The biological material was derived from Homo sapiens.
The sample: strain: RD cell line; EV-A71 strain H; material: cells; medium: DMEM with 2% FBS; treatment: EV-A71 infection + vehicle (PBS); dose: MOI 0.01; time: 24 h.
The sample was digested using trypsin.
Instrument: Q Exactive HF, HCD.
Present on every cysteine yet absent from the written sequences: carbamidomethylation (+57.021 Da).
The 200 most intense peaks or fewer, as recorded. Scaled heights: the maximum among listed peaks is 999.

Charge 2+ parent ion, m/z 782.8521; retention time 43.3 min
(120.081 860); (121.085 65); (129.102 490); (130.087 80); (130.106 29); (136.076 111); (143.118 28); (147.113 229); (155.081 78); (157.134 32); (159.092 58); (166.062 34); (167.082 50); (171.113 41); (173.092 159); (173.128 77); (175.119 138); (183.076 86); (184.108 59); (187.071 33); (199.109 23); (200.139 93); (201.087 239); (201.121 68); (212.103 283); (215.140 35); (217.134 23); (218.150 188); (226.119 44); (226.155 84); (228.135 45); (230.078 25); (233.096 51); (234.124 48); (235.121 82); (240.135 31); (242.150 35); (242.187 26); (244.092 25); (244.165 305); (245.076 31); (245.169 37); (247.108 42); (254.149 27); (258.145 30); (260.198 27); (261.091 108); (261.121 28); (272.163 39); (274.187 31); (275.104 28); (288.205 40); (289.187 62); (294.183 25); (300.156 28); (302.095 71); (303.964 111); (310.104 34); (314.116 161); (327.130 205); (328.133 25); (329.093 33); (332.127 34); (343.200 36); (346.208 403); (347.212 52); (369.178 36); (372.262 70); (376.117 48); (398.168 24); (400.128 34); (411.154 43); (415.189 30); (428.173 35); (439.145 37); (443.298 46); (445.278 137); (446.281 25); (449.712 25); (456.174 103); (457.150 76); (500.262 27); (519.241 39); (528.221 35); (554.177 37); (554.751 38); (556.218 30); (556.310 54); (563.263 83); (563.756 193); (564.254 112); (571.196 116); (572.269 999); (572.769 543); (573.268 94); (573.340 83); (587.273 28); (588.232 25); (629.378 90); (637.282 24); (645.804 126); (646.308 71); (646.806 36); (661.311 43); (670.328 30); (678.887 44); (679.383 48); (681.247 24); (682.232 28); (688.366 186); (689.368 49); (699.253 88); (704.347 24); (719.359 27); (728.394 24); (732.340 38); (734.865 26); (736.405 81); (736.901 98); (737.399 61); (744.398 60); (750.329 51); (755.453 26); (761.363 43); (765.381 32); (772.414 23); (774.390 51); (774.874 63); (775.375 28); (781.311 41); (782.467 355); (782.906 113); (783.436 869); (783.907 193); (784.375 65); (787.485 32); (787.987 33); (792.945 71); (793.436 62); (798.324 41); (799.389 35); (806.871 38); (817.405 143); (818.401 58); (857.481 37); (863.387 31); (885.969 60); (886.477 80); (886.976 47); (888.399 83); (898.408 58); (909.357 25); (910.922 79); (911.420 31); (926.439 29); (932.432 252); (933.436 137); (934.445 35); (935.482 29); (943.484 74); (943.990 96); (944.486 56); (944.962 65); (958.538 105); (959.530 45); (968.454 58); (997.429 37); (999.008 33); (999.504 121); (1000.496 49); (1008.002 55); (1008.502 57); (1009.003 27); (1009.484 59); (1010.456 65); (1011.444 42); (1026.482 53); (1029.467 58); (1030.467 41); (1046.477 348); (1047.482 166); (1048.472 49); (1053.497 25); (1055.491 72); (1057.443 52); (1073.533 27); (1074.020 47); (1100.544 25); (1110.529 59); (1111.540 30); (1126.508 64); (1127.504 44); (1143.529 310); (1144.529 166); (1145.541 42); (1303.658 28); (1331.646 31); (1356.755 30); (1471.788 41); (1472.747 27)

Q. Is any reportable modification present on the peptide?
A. Yes, namely cyclisation to pyroglutamate on the N-terminus.

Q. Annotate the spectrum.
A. 147.113 is y1, 218.150 is y2, 289.187 is y3, 346.208 is y4, 445.278 is y5, 573.340 is y6, 688.366 is y7, 817.405 is y8, 932.432 is y9, 1046.477 is y10, 1143.529 is y11, 572.269 is y11^2+, 645.804 is y12^2+, 275.104 is b2, 129.102 is y1-H2O, 130.087 is y1-NH3, 200.139 is y2-H2O, 201.121 is y2-NH3, 272.163 is y3-NH3, 556.310 is y6-NH3, 799.389 is y8-H2O, 1126.508 is y11-NH3, 563.263 is y11-H2O^2+, 563.756 is y11-NH3^2+, 247.108 is a2, 184.108 is internal PN-CO, 212.103 is internal PN, 228.135 is internal QV, 230.078 is internal ND, 244.092 is internal DQ, 245.076 is internal DE, 327.130 is internal PND, 456.174 is internal PNDE, 120.081 is F immonium, 136.076 is Y immonium, 121.085 is F immonium iso1, 130.106 is y1-H2O iso1, 328.133 is internal PND iso1, 347.212 is y4 iso1, 446.281 is y5 iso1, 564.254 is y11-NH3^2+ iso1, 572.769 is y11^2+ iso1, 573.268 is y11^2+ iso2, 646.308 is y12^2+ iso1, 646.806 is y12^2+ iso2, 689.368 is y7 iso1, 818.401 is y8 iso1, 933.436 is y9 iso1, 934.445 is y9 iso2, 1047.482 is y10 iso1, 1127.504 is y11-NH3 iso1, 1144.529 is y11 iso1, 1145.541 is y11 iso2

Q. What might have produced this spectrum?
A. [Gln->pyro-Glu]-QYFPNDEDQVGAAK, 0.99